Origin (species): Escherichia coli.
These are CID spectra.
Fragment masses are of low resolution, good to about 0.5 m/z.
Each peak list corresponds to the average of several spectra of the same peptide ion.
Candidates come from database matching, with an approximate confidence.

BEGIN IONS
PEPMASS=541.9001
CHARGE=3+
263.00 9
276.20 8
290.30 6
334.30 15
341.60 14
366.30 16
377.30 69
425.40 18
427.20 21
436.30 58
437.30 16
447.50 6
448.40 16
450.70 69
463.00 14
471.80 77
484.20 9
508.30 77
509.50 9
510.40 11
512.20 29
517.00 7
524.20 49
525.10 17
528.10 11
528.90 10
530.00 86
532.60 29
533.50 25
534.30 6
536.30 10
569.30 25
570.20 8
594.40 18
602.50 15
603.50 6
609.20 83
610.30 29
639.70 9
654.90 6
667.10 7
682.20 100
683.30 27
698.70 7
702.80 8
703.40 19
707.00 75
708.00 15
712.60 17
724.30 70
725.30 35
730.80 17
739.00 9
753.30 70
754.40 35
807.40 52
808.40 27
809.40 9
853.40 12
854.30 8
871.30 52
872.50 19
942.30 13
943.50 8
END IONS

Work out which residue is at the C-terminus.
Arginine (R)

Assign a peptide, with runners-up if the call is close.
HGADMGIAFDGDFDR
How sure: firm
Not ruled out: none found

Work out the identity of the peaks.
ion	m/z
y2	290.30
b7++	341.60
b8++	377.30
y7++	436.30
b9++	450.70
y8++	471.80
a5	484.20
b10++	508.30
b5	512.20
b6	569.30
b6 iso1	570.20
b12++	594.40
y5	609.20
y5 iso1	610.30
b7	682.20
b7 iso1	683.30
y6	724.30
b8	753.30
b8 iso1	754.40
y7	871.30
y8	942.30

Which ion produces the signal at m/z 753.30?
m/z 753.30 is labelled b8, which refers to the first 8 residues (HGADMGIA), charge 1+.

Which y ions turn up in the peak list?
y2, y5, y6, y7 and y8.

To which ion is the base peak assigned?
At m/z 682.20 the ion is b7, which denotes the first 7 residues (HGADMGI), charge 1+.

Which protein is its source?
Phosphomannomutase (manB, P24175), residues 236 to 250.